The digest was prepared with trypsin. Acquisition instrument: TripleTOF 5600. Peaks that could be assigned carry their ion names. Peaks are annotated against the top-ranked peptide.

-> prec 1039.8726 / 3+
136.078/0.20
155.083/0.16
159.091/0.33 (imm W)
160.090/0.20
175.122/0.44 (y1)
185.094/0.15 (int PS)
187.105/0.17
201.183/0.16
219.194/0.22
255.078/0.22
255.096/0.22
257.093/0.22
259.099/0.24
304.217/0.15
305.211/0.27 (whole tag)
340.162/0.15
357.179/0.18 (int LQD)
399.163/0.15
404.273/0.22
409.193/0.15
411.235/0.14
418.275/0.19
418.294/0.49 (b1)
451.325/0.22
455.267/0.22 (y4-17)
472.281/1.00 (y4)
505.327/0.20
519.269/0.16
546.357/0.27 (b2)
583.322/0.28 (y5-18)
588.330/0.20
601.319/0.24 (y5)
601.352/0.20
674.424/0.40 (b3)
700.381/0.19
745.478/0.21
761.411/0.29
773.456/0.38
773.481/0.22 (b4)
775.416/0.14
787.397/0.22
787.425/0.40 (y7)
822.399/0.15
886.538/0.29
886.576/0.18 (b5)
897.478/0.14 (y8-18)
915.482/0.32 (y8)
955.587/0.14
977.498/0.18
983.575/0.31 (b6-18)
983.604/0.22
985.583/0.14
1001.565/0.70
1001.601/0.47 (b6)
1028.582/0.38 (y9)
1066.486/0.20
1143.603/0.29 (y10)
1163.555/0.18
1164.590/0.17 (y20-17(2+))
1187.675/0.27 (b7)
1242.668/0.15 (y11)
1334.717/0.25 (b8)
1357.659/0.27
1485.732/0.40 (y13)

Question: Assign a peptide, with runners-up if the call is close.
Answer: [iTRAQ8plex]-IQQVIDWFGQLQDVDLQSVEPSIR
Match probability: 0.99